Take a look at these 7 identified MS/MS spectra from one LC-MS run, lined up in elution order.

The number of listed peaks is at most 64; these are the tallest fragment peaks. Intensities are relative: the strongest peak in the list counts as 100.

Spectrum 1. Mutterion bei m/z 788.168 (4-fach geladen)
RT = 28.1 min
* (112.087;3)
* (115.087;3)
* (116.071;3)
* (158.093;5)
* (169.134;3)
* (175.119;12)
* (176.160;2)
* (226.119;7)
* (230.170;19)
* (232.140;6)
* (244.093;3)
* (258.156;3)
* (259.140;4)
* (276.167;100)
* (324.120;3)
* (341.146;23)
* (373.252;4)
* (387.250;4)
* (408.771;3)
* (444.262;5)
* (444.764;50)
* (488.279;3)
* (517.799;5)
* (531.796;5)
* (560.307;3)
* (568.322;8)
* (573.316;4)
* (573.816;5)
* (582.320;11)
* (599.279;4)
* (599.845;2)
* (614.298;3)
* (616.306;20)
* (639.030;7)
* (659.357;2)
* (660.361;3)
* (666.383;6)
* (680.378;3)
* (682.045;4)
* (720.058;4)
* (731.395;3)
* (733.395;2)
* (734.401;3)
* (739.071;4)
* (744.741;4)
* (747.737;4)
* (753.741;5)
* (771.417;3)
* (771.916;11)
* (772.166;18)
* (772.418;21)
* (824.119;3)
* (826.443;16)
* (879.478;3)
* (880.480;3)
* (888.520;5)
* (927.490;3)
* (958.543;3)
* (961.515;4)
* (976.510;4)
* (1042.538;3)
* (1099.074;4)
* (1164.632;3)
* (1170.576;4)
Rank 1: [TMT6plex]-GK[TMT6plex]EDSSTPVM[Oxidation]K[TMT6plex]DENTPIPQDTR with an M+1 precursor
P(correct): 95%
Theoretical neutral mass: 3147.6326 Da | Matched intensity: 73% | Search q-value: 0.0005 | Protein match: DIS3-like exonuclease 2 (Dis3l2, Q8CI75) | Organism: Mus musculus
Ions assigned:
* 276.167 = y2
* 444.764 = b4++
* 341.146 = internal PQD
* 772.418 = precursor-CH4SO++++ M+2
* 616.306 = y5
* 230.170 = intact tag
* 772.166 = precursor-CH4SO++++ M+1
* 826.443 = y7
* 175.119 = y1
* 771.916 = precursor-CH4SO++++
* 582.320 = b7++
* 226.119 = internal PQ
* 531.796 = b6++
* 888.520 = b4
* 573.816 = b7-H2O++ M+1
* 158.093 = y1-NH3
* 259.140 = y2-NH3
* 599.279 = y5-NH3
* 573.316 = b7-H2O++
* 387.250 = b3++
* 1170.576 = y10
* 488.279 = b5++
* 680.378 = b9++
* 258.156 = y2-H2O
* 244.093 = internal EN
* 927.490 = y8
* 112.087 = imm(R-NH3)
* 660.361 = b12+++

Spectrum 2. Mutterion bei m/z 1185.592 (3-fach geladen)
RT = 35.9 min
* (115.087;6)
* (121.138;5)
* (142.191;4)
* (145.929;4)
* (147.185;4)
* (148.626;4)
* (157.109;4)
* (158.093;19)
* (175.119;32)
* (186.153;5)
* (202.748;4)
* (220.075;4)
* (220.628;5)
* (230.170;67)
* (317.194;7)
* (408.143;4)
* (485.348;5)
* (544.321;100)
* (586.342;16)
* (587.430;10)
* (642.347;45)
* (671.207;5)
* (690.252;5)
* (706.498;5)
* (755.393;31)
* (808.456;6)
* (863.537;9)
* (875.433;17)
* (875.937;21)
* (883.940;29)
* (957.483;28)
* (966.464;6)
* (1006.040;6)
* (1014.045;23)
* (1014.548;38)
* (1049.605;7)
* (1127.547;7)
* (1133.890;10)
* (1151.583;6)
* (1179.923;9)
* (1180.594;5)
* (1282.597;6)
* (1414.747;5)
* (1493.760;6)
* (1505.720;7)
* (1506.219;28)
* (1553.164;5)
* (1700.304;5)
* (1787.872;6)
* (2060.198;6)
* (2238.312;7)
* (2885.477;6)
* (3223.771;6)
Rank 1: [TMT6plex]-K[TMT6plex]FEEGSFTNSSDQEPEGLRPSGGDVQAAR with an M+1 precursor
P(correct): 90%
Theoretical neutral mass: 3552.7487 Da | Matched intensity: 67% | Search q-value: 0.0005 | Protein match: Xin actin-binding repeat-containing protein 1 (Xirp1, O70373) | Organism: Mus musculus
Ions assigned:
* 544.321 = y5
* 230.170 = intact tag
* 642.347 = b7++
* 175.119 = y1
* 755.393 = y15++
* 883.940 = y17++
* 957.483 = y10
* 1506.219 = b24++ M+1
* 875.937 = y17-NH3++ M+1
* 158.093 = y1-NH3
* 875.433 = y17-NH3++
* 587.430 = b1
* 863.537 = b3
* 317.194 = y3
* 1049.605 = b5
* 1505.720 = b24++
* 1127.547 = b16-NH3++
* 1787.872 = b12
* 706.498 = a2
* 157.109 = y1-H2O

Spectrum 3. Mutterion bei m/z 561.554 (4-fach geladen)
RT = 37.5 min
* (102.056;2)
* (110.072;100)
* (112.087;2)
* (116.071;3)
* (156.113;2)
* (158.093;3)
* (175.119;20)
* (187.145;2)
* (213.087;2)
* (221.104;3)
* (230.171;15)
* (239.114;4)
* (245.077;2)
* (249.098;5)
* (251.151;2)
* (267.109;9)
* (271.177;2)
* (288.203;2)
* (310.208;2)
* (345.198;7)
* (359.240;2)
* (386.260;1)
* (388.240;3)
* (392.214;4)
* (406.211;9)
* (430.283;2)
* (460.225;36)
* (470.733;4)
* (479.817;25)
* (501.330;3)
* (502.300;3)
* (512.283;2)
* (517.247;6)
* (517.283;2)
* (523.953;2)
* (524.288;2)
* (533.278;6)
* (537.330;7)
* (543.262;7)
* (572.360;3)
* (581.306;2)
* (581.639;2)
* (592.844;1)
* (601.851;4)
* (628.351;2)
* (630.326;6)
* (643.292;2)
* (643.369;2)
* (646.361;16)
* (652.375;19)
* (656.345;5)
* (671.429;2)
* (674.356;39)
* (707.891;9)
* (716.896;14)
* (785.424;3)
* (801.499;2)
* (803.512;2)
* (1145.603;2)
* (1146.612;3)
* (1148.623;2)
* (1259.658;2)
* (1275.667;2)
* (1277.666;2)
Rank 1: [TMT6plex]-DDTLHETEDVK[TMT6plex]E[Methyl]AIR
P(correct): 90%
Theoretical neutral mass: 2242.1847 Da | Matched intensity: 87% | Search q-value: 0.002 | Protein match: Cytochrome b-c1 complex subunit 7 (Uqcrb, Q9D855) | Organism: Mus musculus
Ions assigned:
* 110.072 = imm(H)
* 674.356 = b4
* 460.225 = b2
* 479.817 = y6++
* 175.119 = y1
* 652.375 = y9++
* 646.361 = a4
* 230.171 = intact tag
* 716.896 = y10++
* 707.891 = y10-H2O++
* 406.211 = b5++
* 267.109 = internal HE
* 345.198 = b1
* 537.330 = y7++
* 543.262 = b3-H2O
* 533.278 = a3
* 249.098 = internal HE-H2O
* 656.345 = b4-H2O
* 601.851 = y8++
* 239.114 = internal HE-CO
* 470.733 = b6++
* 158.093 = y1-NH3
* 785.424 = y11++
* 502.300 = y4
* 572.360 = internal DVK[TMT6plex]
* 271.177 = y2-NH3
* 102.056 = imm(E)
* 643.292 = b9++
* 524.288 = y11+++ M+1
* 359.240 = y3
* 581.639 = b11+++ M+1
* 288.203 = y2
* 112.087 = imm(R-NH3)
* 671.429 = internal VK[TMT6plex]E[Methyl]A
* 643.369 = y9-H2O++
* 251.151 = internal LH
* 581.306 = b11+++
* 430.283 = y5++
* 245.077 = internal ED
* 523.953 = y11+++
* 592.844 = y8-H2O++

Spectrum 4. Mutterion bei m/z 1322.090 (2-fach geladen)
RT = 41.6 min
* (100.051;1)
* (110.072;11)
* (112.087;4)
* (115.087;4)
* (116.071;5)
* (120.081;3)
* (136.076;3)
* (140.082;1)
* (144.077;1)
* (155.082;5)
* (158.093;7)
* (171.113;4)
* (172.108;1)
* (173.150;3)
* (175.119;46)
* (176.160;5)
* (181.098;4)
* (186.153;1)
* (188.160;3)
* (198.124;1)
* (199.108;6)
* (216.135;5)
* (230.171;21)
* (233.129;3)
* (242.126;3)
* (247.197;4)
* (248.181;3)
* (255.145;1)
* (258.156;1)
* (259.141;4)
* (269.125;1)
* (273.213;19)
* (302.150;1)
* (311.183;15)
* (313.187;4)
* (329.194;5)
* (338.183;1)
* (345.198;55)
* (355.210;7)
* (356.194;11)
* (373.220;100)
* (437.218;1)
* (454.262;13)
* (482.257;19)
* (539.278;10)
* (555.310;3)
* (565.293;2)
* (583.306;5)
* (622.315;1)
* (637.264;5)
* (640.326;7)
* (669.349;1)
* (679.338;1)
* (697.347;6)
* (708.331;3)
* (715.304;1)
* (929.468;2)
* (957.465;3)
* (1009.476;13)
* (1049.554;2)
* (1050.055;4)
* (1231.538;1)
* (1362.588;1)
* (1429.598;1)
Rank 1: [TMT6plex]-DHTGGPYC[Carbamidomethyl]NEC[Carbamidomethyl]LPGFYGDPTR with an M+1 precursor
P(correct): 99%
Theoretical neutral mass: 2641.1529 Da | Matched intensity: 77% | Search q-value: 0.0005 | Protein match: Laminin subunit alpha-2 (Lama2, Q60675) | Organism: Mus musculus
Ions assigned:
* 373.220 = y3
* 345.198 = b1
* 175.119 = y1
* 230.171 = intact tag
* 482.257 = b2
* 454.262 = a2
* 1009.476 = y9
* 110.072 = imm(H)
* 356.194 = y3-NH3
* 640.326 = b4
* 355.210 = y3-H2O
* 158.093 = y1-NH3
* 199.108 = internal PT
* 697.347 = b5
* 583.306 = b3
* 637.264 = internal PGFYGD
* 155.082 = internal GP
* 259.141 = y2-NH3
* 112.087 = imm(R-NH3)
* 171.113 = internal PT-CO
* 181.098 = internal PT-H2O
* 136.076 = imm(Y)
* 555.310 = a3
* 120.081 = imm(F)
* 957.465 = b7
* 708.331 = y6
* 565.293 = b3-H2O
* 929.468 = a7
* 622.315 = b4-H2O
* 679.338 = b5-H2O
* 302.150 = internal PGF
* 669.349 = a5
* 1231.538 = b9
* 258.156 = y2-H2O

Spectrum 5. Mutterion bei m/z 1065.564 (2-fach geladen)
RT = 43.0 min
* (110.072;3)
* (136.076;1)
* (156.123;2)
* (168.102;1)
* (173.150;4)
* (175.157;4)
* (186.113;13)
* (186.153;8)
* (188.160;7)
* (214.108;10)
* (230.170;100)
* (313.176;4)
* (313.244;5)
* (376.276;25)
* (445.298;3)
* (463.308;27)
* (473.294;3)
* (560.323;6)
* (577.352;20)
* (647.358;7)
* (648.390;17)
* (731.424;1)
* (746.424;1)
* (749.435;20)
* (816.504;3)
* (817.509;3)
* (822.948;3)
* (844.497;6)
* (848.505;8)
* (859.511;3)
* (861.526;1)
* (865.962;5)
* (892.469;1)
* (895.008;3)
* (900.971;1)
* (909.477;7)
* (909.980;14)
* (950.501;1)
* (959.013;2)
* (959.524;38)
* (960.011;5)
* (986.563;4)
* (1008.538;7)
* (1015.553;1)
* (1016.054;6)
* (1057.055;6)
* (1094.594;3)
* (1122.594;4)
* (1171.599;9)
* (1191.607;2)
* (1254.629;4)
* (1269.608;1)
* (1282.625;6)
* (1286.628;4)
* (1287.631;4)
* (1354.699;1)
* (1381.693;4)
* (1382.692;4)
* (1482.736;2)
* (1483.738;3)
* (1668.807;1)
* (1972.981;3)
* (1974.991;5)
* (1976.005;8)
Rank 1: [TMT6plex]-IVSSK[Succinyl]DYC[Carbamidomethyl]VTANSK[TMT6plex]
P(correct): 90%
Theoretical neutral mass: 2129.1080 Da | Matched intensity: 68% | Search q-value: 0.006 | Protein match: L-lactate dehydrogenase A chain (Ldha, P06151) | Organism: Mus musculus
Ions assigned:
* 230.170 = intact tag
* 959.524 = b6
* 463.308 = y2
* 376.276 = y1
* 577.352 = y3
* 749.435 = y5
* 648.390 = y4
* 1171.599 = y8
* 848.505 = y6
* 1008.538 = y7
* 560.323 = y3-NH3
* 1282.625 = b8
* 844.497 = b5
* 1057.055 = precursor-NH3++
* 1122.594 = b7
* 1287.631 = y9 M+1
* 1254.629 = a8
* 1286.628 = y9
* 1382.692 = b9 M+1
* 1381.693 = b9
* 1094.594 = a7
* 1483.738 = b10 M+1
* 816.504 = a5
* 445.298 = y2-H2O
* 1482.736 = b10
* 731.424 = y5-H2O
* 1269.608 = y9-NH3
* 136.076 = imm(Y)

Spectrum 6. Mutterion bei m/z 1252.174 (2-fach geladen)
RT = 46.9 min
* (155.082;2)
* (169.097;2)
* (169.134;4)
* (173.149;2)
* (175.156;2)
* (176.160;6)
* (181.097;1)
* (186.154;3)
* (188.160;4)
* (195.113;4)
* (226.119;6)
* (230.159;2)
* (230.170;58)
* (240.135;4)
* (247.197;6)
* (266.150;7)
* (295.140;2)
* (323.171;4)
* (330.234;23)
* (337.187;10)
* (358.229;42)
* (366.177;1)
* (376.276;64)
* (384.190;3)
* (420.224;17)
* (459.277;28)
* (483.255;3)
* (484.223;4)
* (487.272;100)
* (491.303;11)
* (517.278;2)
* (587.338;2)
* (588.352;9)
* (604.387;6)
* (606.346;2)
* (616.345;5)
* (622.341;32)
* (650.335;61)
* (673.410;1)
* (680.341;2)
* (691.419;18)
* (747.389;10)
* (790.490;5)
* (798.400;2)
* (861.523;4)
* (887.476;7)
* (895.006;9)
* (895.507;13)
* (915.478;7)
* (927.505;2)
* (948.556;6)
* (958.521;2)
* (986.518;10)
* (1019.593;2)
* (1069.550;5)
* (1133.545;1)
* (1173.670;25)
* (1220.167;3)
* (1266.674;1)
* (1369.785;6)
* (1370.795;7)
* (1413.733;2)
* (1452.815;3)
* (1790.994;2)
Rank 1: [TMT6plex]-QEYPPAAM[Oxidation]PVPGASAVSLDK[TMT6plex] with an M+1 precursor
P(correct): 99%
Theoretical neutral mass: 2501.3242 Da | Matched intensity: 83% | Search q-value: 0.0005 | Protein match: Cardiomyopathy-associated protein 5 (Cmya5, Q70KF4) | Organism: Mus musculus
Ions assigned:
* 487.272 = b2
* 376.276 = y1
* 650.335 = b3
* 230.170 = intact tag
* 358.229 = b1
* 622.341 = a3
* 459.277 = a2
* 1173.670 = y10
* 330.234 = a1
* 691.419 = y4
* 491.303 = y2
* 747.389 = b4
* 337.187 = internal PPAA
* 986.518 = b7
* 266.150 = internal PPA
* 1370.795 = y12 M+1
* 915.478 = b6
* 226.119 = internal PGA
* 604.387 = y3
* 1369.785 = y12
* 948.556 = y7
* 790.490 = y5
* 1069.550 = b8-CH4SO
* 240.135 = internal PAA
* 861.523 = y6
* 484.223 = internal PPAAM[Oxidation]
* 195.113 = internal PP
* 384.190 = internal PGASA
* 483.255 = internal PGASAV
* 155.082 = internal PG
* 169.097 = internal PA
* 1019.593 = y8
* 958.521 = a7
* 587.338 = y10++
* 673.410 = y4-H2O
* 1133.545 = b8

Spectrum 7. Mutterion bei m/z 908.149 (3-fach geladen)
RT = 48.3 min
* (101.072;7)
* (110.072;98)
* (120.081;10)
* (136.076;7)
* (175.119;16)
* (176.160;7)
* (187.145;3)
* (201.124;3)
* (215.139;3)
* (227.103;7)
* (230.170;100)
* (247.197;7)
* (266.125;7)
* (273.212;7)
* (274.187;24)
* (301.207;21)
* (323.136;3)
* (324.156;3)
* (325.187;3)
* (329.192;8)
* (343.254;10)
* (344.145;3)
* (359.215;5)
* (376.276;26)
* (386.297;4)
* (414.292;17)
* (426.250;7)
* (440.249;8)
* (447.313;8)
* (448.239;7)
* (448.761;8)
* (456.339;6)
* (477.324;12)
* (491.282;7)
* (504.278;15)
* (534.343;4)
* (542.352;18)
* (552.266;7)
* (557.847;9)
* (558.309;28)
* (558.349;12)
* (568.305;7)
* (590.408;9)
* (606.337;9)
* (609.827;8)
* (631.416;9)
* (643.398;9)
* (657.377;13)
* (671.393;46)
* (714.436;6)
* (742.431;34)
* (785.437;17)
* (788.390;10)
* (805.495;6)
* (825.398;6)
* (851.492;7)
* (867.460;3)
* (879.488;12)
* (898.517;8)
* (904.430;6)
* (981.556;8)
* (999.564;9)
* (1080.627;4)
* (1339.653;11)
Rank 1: [TMT6plex]-EAQVQLTVHFPPEVEPSSQDVR with an M+1 precursor
P(correct): 90%
Theoretical neutral mass: 2720.3972 Da | Matched intensity: 46% | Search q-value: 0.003 | Protein match: MAM domain-containing glycosylphosphatidylinositol anchor protein 1 (Mdga1, Q0PMG2) | Organism: Mus musculus
Ions assigned:
* 230.170 = intact tag
* 110.072 = imm(H)
* 558.309 = b3
* 274.187 = y2
* 785.437 = b5
* 175.119 = y1
* 657.377 = b4
* 1339.653 = y12
* 788.390 = y7
* 120.081 = imm(F)
* 999.564 = b7
* 898.517 = b6
* 981.556 = b7-H2O
* 552.266 = internal PPEVE
* 101.072 = imm(Q)
* 359.215 = b1
* 1080.627 = b8-H2O
* 324.156 = internal PPE

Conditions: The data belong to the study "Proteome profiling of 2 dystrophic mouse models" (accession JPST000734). The material is from Mus musculus. The sample: strain: C57BL/6 background; material: tibialis anterior muscle; health: mixed: healthy and Duchenne muscular dystrophy models; multiplexed genotypes: wild type, mdx, mdx52 (3 mice each); fraction: IEF fraction 39. The proteins were cleaved with trypsin. Acquisition: HCD on Q Exactive.